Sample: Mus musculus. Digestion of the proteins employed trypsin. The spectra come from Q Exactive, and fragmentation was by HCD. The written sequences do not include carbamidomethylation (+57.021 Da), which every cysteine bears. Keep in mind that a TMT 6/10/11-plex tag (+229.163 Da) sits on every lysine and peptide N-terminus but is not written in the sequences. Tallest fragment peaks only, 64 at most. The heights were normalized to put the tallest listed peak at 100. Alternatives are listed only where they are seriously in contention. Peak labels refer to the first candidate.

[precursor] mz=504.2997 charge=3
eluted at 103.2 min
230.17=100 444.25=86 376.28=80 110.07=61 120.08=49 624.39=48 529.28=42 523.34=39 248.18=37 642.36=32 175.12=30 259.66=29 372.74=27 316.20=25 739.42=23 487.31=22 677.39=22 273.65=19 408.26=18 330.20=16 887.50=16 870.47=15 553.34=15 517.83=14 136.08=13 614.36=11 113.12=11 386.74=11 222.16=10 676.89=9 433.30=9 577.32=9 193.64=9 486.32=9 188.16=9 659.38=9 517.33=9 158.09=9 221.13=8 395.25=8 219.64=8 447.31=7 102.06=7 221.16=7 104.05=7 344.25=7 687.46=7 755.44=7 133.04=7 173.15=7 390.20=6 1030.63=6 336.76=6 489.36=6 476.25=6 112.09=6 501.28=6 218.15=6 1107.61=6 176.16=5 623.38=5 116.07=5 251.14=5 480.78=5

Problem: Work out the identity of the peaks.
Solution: 112.09 (imm R-17), 120.08 (imm F), 133.04 (imm C(cam)), 193.64 (b1^2), 230.17 (cleaved tag), 273.65 (b2^2), 330.20 (b3^2), 376.28 (y1), 386.74 (b4^2), 444.25 (b5^2), 523.34 (y2), 529.28 (b2-17), 624.39 (y3), 642.36 (b3-17), 659.38 (b3), 739.42 (y4), 755.44 (b4-17), 870.47 (b5-17), 887.50 (b5), 1107.61 (y7-18)

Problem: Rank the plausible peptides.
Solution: RCLLDTFK 0.99

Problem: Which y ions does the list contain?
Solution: y1, y2, y3 and y4.

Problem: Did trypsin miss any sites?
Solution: Missed cleavage count: 1; located after R1.